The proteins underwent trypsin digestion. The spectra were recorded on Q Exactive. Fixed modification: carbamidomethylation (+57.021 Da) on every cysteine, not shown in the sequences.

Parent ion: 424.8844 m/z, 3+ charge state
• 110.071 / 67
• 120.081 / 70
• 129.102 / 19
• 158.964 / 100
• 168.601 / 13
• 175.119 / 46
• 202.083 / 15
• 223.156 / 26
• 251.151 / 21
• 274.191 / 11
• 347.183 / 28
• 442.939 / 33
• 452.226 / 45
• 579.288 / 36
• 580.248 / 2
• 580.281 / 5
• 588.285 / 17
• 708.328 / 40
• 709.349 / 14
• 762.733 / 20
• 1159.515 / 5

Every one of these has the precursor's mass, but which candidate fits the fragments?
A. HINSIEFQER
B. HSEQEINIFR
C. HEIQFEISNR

Selected: A, HINSIEFQER.

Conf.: almost certain
Identified fragments:
110.07: H immonium
120.08: F immonium
175.12: y1
202.08: int. NS
223.16: a2
251.15: b2
347.18: b3-H2O
452.23: b4
579.29: y4
708.33: y5